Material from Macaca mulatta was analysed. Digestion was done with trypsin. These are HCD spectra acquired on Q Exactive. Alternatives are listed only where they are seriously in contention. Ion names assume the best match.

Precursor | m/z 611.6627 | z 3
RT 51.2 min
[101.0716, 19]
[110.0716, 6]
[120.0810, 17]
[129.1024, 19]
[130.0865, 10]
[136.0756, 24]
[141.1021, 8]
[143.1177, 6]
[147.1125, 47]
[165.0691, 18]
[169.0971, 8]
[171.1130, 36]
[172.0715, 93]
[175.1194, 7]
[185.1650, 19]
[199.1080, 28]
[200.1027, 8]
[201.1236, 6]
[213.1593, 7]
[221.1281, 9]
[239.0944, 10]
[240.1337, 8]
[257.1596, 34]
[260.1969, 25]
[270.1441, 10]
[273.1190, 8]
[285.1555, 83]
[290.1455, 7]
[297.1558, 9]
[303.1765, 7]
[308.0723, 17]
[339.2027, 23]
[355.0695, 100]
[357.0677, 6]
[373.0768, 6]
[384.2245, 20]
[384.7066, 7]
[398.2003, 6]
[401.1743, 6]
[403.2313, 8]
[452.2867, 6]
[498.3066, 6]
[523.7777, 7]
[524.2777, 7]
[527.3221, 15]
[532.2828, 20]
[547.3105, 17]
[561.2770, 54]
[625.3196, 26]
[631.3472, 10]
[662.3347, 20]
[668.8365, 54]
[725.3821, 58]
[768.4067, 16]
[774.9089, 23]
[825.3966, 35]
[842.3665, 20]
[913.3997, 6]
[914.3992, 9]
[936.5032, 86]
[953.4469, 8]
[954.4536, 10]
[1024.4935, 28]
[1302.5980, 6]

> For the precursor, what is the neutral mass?
Result 1831.966 Da; calc: (m/z − 1.00728) × 3.

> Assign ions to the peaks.
* 101.0716 = imm(Q)
* 110.0716 = imm(H)
* 141.1021 = internal-PA-CO
* 169.0971 = internal-PA
* 172.0715 = b2
* 175.1194 = y1
* 185.1650 = internal-IV-CO
* 201.1236 = internal-LS
* 213.1593 = internal-IV
* 257.1596 = a3
* 273.1190 = internal-SGQ
* 285.1555 = b3
* 297.1558 = internal-QPA
* 303.1765 = y2
* 384.2245 = b4
* 384.7066 = y6++
* 401.1743 = internal-SGQQ
* 523.7777 = y9-H2O++
* 524.2777 = y9-NH3++
* 532.2828 = y4
* 625.3196 = y11++
* 631.3472 = y5
* 668.8365 = y12++
* 725.3821 = y13++
* 768.4067 = y6
* 774.9089 = y14++
* 936.5032 = y8

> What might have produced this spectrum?
  GNIVLSGQQPAHVTQQR 99%

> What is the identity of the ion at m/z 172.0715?
The identity of the m/z 172.0715 peak is b2: the first 2 residues (GN), charge 1+.